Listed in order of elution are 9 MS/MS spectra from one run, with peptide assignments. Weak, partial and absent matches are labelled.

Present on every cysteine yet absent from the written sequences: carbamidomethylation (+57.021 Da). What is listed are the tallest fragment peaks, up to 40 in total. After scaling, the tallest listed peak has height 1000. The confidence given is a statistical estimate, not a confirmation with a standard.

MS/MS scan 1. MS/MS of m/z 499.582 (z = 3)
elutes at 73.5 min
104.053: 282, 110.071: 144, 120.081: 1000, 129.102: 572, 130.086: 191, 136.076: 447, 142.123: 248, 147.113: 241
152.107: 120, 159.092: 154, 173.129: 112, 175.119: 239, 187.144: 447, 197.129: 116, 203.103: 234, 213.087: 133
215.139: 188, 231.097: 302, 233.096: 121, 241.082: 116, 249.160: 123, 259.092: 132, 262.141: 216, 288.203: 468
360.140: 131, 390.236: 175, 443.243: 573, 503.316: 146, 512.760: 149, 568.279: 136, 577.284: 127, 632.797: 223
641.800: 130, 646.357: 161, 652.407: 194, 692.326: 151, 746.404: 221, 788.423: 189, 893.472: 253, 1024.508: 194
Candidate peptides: {"LTEEMFNELKDK": "very high"}
PTMs: none; Bonds covered: 10 of 11; Observed mass: 1495.724 Da
Assignments: 147.113 = y1 | 262.141 = y2 | 390.236 = y3 | 503.316 = y4 | 746.404 = y6 | 893.472 = y7 | 1024.508 = y8 | 512.760 = y8 2+ | 577.284 = y9 2+ | 641.800 = y10 2+ | 692.326 = y11 2+ | 215.139 = b2 | 129.102 = y1-H2O | 130.086 = y1-NH3 | 568.279 = y9-H2O 2+ | 632.797 = y10-H2O 2+ | 197.129 = b2-H2O | 187.144 = a2 | 203.103 = int TE-CO | 213.087 = int TE-H2O | 231.097 = int TE | 241.082 = int EE-H2O | 259.092 = int EE | 360.140 = int TEE | 104.053 = imm. M | 120.081 = imm. F

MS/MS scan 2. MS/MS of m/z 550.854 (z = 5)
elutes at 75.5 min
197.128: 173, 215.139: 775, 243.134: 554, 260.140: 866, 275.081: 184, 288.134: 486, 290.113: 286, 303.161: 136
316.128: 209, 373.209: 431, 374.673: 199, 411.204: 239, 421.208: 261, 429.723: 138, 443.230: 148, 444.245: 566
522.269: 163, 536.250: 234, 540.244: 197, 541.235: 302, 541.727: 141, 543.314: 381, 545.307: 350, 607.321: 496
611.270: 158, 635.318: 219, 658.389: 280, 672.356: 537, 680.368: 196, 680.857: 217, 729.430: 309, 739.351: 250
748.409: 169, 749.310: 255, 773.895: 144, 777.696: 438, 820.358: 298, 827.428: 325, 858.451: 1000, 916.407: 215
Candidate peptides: {"TWMDGLTLHDYSDHCSVNENKVK isolated at M+1": "low"}
Observed mass: 2749.234 Da (M+1 peak)
Assignments: 916.407 = y15 2+ | 611.270 = y15 3+ | 739.351 = y19 3+ | 777.696 = y20 3+ | 288.134 = b2 | 260.140 = a2

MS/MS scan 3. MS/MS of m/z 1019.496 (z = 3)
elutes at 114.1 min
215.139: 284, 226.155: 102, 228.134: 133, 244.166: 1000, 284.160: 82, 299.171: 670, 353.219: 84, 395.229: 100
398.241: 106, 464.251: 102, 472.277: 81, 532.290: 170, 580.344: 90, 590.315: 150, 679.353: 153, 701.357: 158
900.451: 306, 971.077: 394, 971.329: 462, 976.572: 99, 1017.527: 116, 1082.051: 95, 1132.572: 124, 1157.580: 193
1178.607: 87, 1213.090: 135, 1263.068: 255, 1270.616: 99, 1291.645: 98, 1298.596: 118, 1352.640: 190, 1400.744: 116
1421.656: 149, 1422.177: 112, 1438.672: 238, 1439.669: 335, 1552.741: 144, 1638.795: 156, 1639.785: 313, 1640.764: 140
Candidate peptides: {"TLSTNDCTEGNTLTFPDKFVLNDLDPK isolated at M+1": "moderate", "TLSTN[Deamidated]DCTEGNTLTFPDKFVLNDLDPK": "very low"}
The extra dalton could be deamidation or an isotope peak.
Protein's organism: Nematostella vectensis; Observed mass: 3055.466 Da (M+1 peak)
Assignments for the leading candidate: 244.166 = y2 | 472.277 = y4 | 1400.744 = y12 | 1017.527 = y18 2+ | 1082.051 = y19 2+ | 1132.572 = y20 2+ | 215.139 = b2 | 226.155 = y2-H2O | 284.160 = b3-H2O

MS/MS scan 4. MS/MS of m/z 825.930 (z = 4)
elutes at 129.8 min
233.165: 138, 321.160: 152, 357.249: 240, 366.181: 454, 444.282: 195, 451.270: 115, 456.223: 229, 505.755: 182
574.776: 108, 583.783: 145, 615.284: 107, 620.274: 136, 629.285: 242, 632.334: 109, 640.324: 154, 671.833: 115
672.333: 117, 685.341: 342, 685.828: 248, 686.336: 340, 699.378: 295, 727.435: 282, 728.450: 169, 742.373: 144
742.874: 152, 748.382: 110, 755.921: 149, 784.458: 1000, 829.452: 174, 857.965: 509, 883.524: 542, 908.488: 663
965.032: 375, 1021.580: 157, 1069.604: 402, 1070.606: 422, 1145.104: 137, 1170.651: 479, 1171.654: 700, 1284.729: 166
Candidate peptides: {"YLRDHPEVSCLLTGFLGSILQERPENVR isolated at M+2": "high"}
PTMs: only the fixed ones; Bonds covered: 10 of 27; Protein's organism: Nematostella vectensis; Observed mass: 3299.691 Da (M+2 peak)
Assignments: 699.378 = y12 2+ | 755.921 = y13 2+ | 829.452 = y14 2+ | 857.965 = y15 2+ | 908.488 = y16 2+ | 965.032 = y17 2+ | 1021.580 = y18 2+ | 1145.104 = y20 2+ | 685.341 = b5 | 456.223 = b7 2+ | 505.755 = b8 2+ | 629.285 = b10 2+ | 685.828 = b11 2+ | 742.373 = b12 2+ | 686.336 = b11 2+ M+1 | 742.874 = b12 2+ M+1

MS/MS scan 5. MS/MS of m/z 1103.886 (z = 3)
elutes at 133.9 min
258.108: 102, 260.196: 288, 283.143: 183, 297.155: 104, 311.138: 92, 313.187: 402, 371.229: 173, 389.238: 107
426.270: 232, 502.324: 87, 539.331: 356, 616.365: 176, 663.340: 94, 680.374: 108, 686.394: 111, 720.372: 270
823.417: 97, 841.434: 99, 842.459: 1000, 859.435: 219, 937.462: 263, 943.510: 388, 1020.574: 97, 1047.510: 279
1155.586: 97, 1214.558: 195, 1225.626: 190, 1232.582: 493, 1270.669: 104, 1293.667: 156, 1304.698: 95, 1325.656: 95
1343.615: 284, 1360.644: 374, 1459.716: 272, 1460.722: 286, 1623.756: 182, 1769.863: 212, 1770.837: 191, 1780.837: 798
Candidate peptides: {"LVTTTDDLPQALNGVFYVQECTPENLELK isolated at M+2": "high"}
PTMs: only the fixed ones; Bonds covered: 11 of 28; Protein's organism: Nematostella vectensis; Observed mass: 3308.636 Da (M+2 peak)
Assignments: 260.196 = y2 | 389.238 = y3 | 502.324 = y4 | 616.365 = y5 | 842.459 = y7 | 943.510 = y8 | 1232.582 = y10 | 1360.644 = y11 | 1459.716 = y12 | 859.435 = b8 | 1155.586 = b11 | 371.229 = y3-H2O | 1214.558 = y10-H2O | 1343.615 = y11-NH3 | 841.434 = b8-H2O | 258.108 = int QE | 283.143 = int FY-CO | 297.155 = int PQA | 311.138 = int FY | 313.187 = int QAL | 1460.722 = y12 M+1

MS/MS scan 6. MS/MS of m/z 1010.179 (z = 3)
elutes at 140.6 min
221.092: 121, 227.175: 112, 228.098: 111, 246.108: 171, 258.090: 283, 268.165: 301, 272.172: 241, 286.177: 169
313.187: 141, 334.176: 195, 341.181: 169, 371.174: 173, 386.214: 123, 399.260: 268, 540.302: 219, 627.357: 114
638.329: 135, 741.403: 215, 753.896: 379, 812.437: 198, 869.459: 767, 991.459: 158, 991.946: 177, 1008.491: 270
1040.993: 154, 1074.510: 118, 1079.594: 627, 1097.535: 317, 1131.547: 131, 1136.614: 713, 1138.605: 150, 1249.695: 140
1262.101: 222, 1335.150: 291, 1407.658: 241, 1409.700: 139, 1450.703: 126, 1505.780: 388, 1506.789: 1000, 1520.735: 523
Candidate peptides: {"GYILEVFDGHFELPCLGPIGANGLANPR isolated at M+2": "very high"}
PTMs: only the fixed ones; Bonds covered: 14 of 27; Observed mass: 3027.515 Da (M+2 peak)
Assignments: 272.172 = y2 | 386.214 = y3 | 627.357 = y6 | 741.403 = y7 | 812.437 = y8 | 869.459 = y9 | 1079.594 = y11 | 540.302 = y11 2+ | 1136.614 = y12 | 1249.695 = y13 | 1506.789 = y15 | 753.896 = y15 2+ | 221.092 = b2 | 334.176 = b3 | 1131.547 = b10 | 1407.658 = b12 | 1520.735 = b13 | 227.175 = int IL | 258.090 = int PC | 268.165 = int LGP | 371.174 = int LPC | 638.329 = int PCLGPI

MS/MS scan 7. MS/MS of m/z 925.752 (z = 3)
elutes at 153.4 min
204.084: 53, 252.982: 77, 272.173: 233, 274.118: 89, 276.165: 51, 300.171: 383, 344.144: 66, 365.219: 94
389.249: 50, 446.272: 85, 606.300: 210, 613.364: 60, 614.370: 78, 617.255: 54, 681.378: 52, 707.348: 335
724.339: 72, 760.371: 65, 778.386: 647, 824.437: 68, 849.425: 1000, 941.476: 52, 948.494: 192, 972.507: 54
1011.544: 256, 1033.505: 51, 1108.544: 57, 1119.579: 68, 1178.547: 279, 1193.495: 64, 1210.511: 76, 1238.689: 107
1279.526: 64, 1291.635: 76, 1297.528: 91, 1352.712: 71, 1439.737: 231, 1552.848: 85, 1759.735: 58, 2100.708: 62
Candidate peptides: {"GFGGPQGMMFAESWIDDVAATCGLTR isolated at M+1": "high"}
PTMs: only the fixed ones; Bonds covered: 12 of 25; Protein's organism: Nematostella vectensis; Observed mass: 2774.234 Da (M+1 peak)
Assignments: 276.165 = y2 | 389.249 = y3 | 446.272 = y4 | 606.300 = y5 | 707.348 = y6 | 778.386 = y7 | 849.425 = y8 | 948.494 = y9 | 1178.547 = y11 | 1291.635 = y12 | 1210.511 = b12 | 1297.528 = b13 | 760.371 = y7-H2O | 1279.526 = b13-H2O | 272.173 = int WI-CO | 274.118 = int SW | 300.171 = int WI | 344.144 = int IDD

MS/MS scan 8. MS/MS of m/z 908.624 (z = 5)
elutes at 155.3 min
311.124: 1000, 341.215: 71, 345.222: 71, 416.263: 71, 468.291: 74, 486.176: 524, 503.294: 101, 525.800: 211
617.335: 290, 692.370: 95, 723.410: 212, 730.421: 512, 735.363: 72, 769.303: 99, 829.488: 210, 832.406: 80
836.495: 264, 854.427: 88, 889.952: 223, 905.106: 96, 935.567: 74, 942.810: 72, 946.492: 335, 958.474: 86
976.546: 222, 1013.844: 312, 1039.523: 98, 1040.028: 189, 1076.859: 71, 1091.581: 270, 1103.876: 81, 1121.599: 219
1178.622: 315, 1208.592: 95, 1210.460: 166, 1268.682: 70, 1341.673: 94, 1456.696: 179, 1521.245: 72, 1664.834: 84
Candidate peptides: {"NIIHGSDAVETAKEEIALWFKDDELVDWTPCNNPWMYE isolated at M+3": "low"}
Observed mass: 4538.084 Da (M+3 peak)
Assignments: 311.124 = y2 | 1210.460 = y9 | 341.215 = b3 | 1208.592 = b12 | 854.427 = b16 2+ | 889.952 = b17 2+ | 946.492 = b18 2+ | 1039.523 = b19 2+ | 1013.844 = b27 3+ | 486.176 = int PCNN | 769.303 = int PCNNPW | 1040.028 = b19 2+ M+1

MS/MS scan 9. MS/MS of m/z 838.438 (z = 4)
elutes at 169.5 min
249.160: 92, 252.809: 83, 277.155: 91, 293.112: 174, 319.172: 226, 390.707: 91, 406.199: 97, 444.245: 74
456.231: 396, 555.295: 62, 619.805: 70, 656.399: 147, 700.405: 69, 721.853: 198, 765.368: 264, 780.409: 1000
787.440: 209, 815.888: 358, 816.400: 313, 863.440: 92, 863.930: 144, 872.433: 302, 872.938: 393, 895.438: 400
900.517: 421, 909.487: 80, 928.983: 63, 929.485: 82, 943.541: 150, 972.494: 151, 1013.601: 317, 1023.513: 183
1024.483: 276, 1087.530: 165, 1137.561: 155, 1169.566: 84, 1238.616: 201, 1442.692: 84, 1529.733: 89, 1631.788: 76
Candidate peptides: {"SLKDLVMLLYETSLLTSGFTLEDPQVHSGR isolated at M+1": "very high"}
PTMs: none; Bonds covered: 20 of 29; Protein's organism: Nematostella vectensis; Observed mass: 3349.723 Da (M+1 peak)
Assignments: 319.172 = y3 | 456.231 = y4 | 555.295 = y5 | 780.409 = y7 | 390.707 = y7 2+ | 895.438 = y8 | 1024.483 = y9 | 1137.561 = y10 | 1238.616 = y11 | 619.805 = y11 2+ | 1442.692 = y13 | 721.853 = y13 2+ | 1529.733 = y14 | 765.368 = y14 2+ | 815.888 = y15 2+ | 872.433 = y16 2+ | 928.983 = y17 2+ | 972.494 = y18 2+ | 1087.530 = y20 2+ | 444.245 = b4 | 656.399 = b6 | 787.440 = b7 | 900.517 = b8 | 1013.601 = b9 | 863.440 = y16-H2O 2+ | 863.930 = y16-NH3 2+ | 249.160 = int LY-CO | 277.155 = int LY | 293.112 = int YE | 406.199 = int LYE | 872.938 = y16 2+ M+1 | 929.485 = y17 2+ M+1

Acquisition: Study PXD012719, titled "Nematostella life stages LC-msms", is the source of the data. The sample was taken from Nematostella vectensis. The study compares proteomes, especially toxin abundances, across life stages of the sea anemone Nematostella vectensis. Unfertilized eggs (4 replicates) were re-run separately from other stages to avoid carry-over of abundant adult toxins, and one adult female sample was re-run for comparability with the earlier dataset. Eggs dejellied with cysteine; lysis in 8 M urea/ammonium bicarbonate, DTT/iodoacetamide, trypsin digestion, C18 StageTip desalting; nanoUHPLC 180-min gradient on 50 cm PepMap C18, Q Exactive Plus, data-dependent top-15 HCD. Digestion: trypsin. MS/MS fragmentation: HCD.